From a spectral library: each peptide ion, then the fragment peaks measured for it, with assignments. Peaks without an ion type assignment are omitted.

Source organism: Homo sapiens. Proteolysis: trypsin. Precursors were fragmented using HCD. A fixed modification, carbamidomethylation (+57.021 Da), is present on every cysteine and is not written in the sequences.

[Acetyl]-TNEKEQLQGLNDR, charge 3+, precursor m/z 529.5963
101.071 ... 31 <imm(Q)> / 102.055 ... 17 <imm(E)> / 116.071 ... 24 <a1+> / 144.065 ... 24 <b1+> / 175.119 ... 72 <y1+>
240.097 ... 16 <b2-H2O+> / 342.674 ... 12 <y6-H2O++> / 387.152 ... 13 <b3+> / 404.188 ... 25 <y3+> / 517.272 ... 16 <y4+>
574.293 ... 100 <y5+> / 626.276 ... 10 <b5-H2O+> / 644.289 ... 14 <b5+> / 656.336 ... 10 <y11-H2O++> / 685.325 ... 33 <y6-NH3+>
772.344 ... 21 <b6+>
Match probability: 99%